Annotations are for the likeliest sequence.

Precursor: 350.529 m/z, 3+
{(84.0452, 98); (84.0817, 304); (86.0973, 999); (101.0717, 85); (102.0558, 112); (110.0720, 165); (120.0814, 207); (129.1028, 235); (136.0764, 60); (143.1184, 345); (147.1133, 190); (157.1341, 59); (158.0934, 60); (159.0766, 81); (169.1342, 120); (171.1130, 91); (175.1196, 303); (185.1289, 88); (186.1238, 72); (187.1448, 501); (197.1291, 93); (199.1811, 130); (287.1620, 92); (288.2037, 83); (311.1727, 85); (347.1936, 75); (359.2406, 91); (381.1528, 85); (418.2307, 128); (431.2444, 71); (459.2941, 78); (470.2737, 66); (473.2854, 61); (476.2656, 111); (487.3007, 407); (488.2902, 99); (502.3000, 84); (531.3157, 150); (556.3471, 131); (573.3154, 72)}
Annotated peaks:
m/z 147.1133: y1
m/z 459.2941: y4
m/z 556.3471: y5
m/z 381.1528: b4
m/z 129.1028: y1-H2O
m/z 102.0558: a1
m/z 311.1727: internal-PVN
m/z 84.0452: immonium E-H2O
m/z 84.0817: immonium K-NH3
m/z 86.0973: immonium L/I
m/z 110.0720: immonium H
ID: EHGGIPVNVK (highly likely, 90%)
Calculated monoisotopic mass: 1048.5665 Da
Intensity explained: 39%
Source protein: Succinyl-diaminopimelate desuccinylase (dapE5, A0ABY3ZD73)
Precursor neutral mass: 1048.565 Da
Order not shown by the fragments: E1-G4, V7-V9

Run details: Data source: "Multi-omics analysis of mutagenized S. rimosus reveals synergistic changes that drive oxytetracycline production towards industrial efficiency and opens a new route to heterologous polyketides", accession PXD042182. The analysed material came from Streptomyces rimosus subsp. rimosus. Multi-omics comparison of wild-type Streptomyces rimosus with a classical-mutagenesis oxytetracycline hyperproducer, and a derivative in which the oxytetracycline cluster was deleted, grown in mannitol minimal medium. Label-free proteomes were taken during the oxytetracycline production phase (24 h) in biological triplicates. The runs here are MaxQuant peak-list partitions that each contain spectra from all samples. Digest: trypsin. Recorded on Q Exactive HF. Fragment m/z values are singly charged equivalents where a charge could be assigned, and as recorded otherwise.